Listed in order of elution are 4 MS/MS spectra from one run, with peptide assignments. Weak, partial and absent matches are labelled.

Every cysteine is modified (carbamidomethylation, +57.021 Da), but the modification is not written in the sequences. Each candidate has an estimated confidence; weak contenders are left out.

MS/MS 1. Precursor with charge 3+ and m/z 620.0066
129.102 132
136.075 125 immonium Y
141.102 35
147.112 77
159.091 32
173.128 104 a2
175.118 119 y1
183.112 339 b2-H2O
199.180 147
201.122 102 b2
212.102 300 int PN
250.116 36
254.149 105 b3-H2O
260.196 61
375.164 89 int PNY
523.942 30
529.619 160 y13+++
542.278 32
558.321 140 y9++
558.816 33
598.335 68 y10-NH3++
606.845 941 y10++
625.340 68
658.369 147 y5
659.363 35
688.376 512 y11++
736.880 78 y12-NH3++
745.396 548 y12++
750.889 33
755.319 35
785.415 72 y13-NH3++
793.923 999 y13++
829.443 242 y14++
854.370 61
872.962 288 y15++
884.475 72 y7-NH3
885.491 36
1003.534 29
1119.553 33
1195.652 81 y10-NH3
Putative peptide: LSAPNYPTISRPLICR
Probability correct: 0.99
Modifications: only the fixed ones; Molecular formula: C82H136N24O23S; Protein match: Fibulin-5 (FBLN5, Q9UBX5)

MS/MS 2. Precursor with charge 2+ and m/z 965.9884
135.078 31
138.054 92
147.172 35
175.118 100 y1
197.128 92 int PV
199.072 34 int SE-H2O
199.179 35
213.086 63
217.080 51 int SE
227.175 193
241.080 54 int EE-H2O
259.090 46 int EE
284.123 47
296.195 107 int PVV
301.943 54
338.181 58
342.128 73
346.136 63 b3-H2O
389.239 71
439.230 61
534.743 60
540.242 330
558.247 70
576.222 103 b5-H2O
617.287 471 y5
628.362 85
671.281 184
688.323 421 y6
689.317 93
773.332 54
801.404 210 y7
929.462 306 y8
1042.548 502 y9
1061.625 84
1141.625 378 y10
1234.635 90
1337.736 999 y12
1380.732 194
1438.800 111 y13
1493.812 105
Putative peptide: FSEETPVVLQLAPSEER
Probability correct: 0.99
Modifications: none; Molecular formula: C85H135N21O30; Protein match: Renin receptor (ATP6AP2, O75787)

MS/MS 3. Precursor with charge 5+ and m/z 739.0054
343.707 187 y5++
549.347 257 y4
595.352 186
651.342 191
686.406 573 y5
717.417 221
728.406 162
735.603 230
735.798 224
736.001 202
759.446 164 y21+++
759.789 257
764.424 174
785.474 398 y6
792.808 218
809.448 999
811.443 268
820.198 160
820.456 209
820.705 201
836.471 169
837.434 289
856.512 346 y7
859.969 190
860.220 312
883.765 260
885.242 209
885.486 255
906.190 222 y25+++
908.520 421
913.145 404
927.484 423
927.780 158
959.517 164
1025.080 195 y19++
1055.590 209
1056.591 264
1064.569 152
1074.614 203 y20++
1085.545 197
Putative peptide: GPTGTGESKCPLMVKVLDAVRGSPAINVAVHVFRK
Probability correct: 0.60

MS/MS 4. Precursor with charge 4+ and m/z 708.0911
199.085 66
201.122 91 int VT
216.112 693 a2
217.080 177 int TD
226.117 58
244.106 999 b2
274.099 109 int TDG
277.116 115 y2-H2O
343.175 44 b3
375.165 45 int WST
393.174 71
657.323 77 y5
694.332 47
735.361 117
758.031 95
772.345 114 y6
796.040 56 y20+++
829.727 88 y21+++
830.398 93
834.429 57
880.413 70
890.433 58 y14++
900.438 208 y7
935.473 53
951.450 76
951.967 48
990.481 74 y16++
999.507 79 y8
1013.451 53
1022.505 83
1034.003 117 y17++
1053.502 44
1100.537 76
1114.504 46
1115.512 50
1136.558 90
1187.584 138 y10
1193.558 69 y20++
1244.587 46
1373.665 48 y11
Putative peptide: GWVTDGFSSLKDYWSTVKDKFSEF
Probability correct: 0.99
Modifications: none; Molecular formula: C133H185N29O40; Protein match: Apolipoprotein C-III (APOC3, P02656)

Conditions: organism=Homo sapiens. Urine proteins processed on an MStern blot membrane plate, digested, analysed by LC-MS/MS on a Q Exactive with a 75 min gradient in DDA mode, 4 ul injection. Sample conditions: material: urine; method: MStern blot, Q Exactive, 75 min gradient, DDA. Fragmentation was done with HCD.